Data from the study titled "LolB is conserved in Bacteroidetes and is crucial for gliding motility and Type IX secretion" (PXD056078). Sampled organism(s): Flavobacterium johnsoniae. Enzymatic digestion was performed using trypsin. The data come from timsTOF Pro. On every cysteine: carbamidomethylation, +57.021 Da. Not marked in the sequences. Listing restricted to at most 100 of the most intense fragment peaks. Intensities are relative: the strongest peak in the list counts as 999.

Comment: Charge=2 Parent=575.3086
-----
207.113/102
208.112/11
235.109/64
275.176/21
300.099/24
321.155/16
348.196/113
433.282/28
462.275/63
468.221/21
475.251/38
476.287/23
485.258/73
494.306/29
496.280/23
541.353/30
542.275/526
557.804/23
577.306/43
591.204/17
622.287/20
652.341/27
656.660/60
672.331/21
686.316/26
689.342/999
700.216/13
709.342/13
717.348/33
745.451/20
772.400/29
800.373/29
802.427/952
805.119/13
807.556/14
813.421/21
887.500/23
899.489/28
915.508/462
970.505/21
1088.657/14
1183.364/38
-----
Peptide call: SFLLFGFYR [99%]
Mods: none
Elemental formula: C59H80N12O12
Precursor mass error: +0.7 ppm
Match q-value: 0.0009
Neutral mass: 1148.603 Da
Residues the ladder does not order: S1-F2, F7-R9
Annotated peaks: 689.342 = y5+; 802.427 = y6+; 542.275 = y4+; 915.508 = y7+; 348.196 = b3+; 207.113 = a2+; 485.258 = y3+; 235.109 = b2+; 468.221 = y3-NH3+; 672.331 = y5-NH3+; 321.155 = y2-NH3+